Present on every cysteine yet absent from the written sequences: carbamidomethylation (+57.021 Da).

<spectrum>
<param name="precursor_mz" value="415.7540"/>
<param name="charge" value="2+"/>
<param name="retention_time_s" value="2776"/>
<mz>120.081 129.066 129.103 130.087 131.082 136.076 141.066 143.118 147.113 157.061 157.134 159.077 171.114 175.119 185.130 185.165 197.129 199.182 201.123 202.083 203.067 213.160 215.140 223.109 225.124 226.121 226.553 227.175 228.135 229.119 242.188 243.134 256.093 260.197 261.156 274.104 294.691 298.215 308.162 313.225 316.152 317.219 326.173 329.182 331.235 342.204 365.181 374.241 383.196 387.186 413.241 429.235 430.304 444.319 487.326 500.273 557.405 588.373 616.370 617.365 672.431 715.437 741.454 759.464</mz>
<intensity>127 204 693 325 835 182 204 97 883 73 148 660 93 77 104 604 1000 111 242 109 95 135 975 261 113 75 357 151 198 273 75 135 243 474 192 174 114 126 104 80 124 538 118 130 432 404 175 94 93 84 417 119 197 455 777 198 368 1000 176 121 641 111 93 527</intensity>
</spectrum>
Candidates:
* ASDILAIK (99%)
Formula: C37H67N9O12 | Calculated monoisotopic mass: 829.4909 Da | Intensity explained: 47% | Bond coverage: 7 of 7 | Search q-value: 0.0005 | Source protein: Putative gluconeogenesis factor (Ferpe_1471, H9UDE7) | Protein positions: 108-115 | Protein's organism: Fervidobacterium pennivorans | Precursor neutral mass: 829.493 Da
Fragment matches:
y1 147.113
y2 260.197
y3 331.235
y4 444.319
y5 557.405
y6 672.431
y7 759.464
b2 159.077
b3 274.104
b4 387.186
b5 500.273
y1-H2O 129.103
y1-NH3 130.087
y2-H2O 242.188
y3-H2O 313.225
y7-H2O 741.454
b2-H2O 141.066
b3-H2O 256.093
a2 131.082
int(ILA) 298.215
int(SDI) 316.152
int(DIL) 342.204
int(DILA) 413.241
int(SDIL) 429.235
Likely interfering peptide: EITGLGLK, charge 2, m/z 415.75; its peaks: b2 243.134, y3 317.219, y4 430.304, y5 487.326, y6 588.373

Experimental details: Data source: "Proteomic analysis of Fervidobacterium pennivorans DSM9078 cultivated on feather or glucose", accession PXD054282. Taxonomy: Fervidobacterium pennivorans DSM 9078. Sample conditions: strain: DSM 9078; genome: CP003260. The protein sample was treated with trypsin for digestion. The instrument in this experiment was Orbitrap Exploris 480.